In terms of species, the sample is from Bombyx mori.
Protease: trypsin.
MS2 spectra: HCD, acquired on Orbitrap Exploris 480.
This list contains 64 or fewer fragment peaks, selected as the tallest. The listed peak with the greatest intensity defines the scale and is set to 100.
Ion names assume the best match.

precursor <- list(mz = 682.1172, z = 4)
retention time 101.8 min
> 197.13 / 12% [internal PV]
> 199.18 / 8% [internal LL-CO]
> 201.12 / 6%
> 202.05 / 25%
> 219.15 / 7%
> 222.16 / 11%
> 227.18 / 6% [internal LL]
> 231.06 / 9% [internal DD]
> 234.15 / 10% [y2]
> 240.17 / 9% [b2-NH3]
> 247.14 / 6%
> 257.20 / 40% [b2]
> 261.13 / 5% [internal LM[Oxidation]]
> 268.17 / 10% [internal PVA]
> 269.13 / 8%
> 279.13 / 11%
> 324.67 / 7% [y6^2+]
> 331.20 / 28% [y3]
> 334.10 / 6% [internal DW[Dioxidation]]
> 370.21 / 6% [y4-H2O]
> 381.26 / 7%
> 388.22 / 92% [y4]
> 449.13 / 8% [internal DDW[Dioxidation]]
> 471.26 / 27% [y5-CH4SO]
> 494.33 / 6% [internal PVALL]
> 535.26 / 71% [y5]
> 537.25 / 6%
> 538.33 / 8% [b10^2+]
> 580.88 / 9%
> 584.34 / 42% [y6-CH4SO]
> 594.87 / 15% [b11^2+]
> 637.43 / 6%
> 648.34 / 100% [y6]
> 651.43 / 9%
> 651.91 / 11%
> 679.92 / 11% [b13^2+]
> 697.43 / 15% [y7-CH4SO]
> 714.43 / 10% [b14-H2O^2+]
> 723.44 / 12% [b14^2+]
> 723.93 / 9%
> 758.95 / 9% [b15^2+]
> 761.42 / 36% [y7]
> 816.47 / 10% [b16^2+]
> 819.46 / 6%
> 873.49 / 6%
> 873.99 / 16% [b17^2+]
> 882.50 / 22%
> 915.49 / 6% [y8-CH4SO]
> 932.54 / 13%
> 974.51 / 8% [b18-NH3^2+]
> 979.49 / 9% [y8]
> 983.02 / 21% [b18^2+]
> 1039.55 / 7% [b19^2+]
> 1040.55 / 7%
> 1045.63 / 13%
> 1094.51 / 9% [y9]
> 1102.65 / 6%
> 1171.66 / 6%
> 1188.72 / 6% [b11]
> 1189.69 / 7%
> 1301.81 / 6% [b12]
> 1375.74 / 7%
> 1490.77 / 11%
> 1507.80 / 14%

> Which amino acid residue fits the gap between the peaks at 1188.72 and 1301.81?
The gap equals 113.09 and corresponds to leucine or isoleucine (L/I), which has a residue mass of 113.08.

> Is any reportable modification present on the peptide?
Yes, record dioxidation on W18 and oxidation on M21.

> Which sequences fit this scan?
KKPVALLMHGLLGSADDW[Dioxidation]LLM[Oxidation]GPSK
Assignment confidence: 0.90

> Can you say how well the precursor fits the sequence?
We calculate m/z 682.1158, so the error is +2.0 ppm.